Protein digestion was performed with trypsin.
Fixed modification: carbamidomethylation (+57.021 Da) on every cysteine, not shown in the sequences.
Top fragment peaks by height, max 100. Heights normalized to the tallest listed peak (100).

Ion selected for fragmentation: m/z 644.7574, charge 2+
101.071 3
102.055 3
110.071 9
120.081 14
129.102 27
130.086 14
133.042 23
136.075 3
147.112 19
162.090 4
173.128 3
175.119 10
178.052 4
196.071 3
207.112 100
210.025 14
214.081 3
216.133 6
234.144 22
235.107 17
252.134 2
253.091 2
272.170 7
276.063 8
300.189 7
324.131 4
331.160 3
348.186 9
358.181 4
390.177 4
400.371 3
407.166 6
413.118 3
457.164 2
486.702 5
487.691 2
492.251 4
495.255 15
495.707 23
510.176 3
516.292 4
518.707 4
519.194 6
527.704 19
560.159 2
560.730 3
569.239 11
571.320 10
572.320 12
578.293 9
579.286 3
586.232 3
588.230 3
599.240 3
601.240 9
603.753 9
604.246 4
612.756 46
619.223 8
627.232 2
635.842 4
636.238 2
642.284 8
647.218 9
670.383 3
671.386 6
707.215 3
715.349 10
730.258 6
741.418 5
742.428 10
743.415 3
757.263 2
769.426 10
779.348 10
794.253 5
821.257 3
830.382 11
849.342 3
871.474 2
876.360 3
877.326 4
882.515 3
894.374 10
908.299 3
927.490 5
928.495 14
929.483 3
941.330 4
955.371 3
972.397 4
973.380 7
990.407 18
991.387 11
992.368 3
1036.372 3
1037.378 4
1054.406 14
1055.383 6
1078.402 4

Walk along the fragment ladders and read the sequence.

Precursor at m/z 644.7574 and 2+, hence neutral mass 1287.500 Da.

Stepping through the y ions from the C-terminus, beginning from water plus a proton (19.018):
y1 147.112: +128.094 = K
y2 234.144: +87.032 = S
y3 348.186: +114.042 = N
y4 495.255: +147.069 = F
y5 642.284: +147.029 = M(+15.99)
y6 779.348: +137.064 = H
y7 894.374: +115.026 = D
y8 1054.406: +160.032 = C(+57.02)
Remainder from the last y ion to MH+: 234.10 = tentatively A + Y, or F + S, or H + P, order unknown

Stepping through the b ions from the N-terminus, beginning from a proton (1.007):
b2 235.107: +234.100 = tentatively A + Y, or F + S, or H + P, order unknown
b(n) 647.218: +412.111 = a stretch of undetermined residues
b(n) 794.253: +147.035 = M(+15.99)
b(n) 941.330: +147.077 = F
From the final b ion to the full peptide (MH+, water subtracted): 329.17 = a stretch of undetermined residues

Sequence with mass gaps: [gap 234.100]CDHM(ox)FNSK.

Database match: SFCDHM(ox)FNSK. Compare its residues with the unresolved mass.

The gap of 234.100 is SF, calculated 234.100.
Total: 1287.501 Da calculated, 1287.500 Da from the precursor.

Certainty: almost certain
Annotation: 147.112 [y1] | 234.144 [y2] | 348.186 [y3] | 495.255 [y4] | 642.284 [y5] | 779.348 [y6] | 390.177 [y6^2] | 894.374 [y7] | 1054.406 [y8] | 527.704 [y8^2] | 601.240 [y9^2] | 235.107 [b2] | 647.218 [b5] | 794.253 [b6] | 941.330 [b7] | 129.102 [y1-H2O] | 130.086 [y1-NH3] | 216.133 [y2-H2O] | 331.160 [y3-NH3] | 578.293 [y5-CH4SO] | 715.349 [y6-CH4SO] | 358.181 [y6-CH4SO^2] | 830.382 [y7-CH4SO] | 876.360 [y7-H2O] | 990.407 [y8-CH4SO] | 495.707 [y8-CH4SO^2] | 518.707 [y8-H2O^2] | 569.239 [y9-CH4SO^2] | 730.258 [b6-CH4SO] | 877.326 [b7-CH4SO] | 1078.402 [b9-CH4SO] | 207.112 [a2] | 619.223 [a5] | 612.756 [precursor-CH4SO^2] | 636.238 [precursor-NH3^2] | 253.091 [int. DH] | 276.063 [int. CD] | 413.118 [int. CDH] | 560.159 [int. CDHM(ox)] | 110.071 [imm. H] | 120.081 [imm. F] | 133.042 [imm. C(cam)] | 579.286 [y5-CH4SO iso1]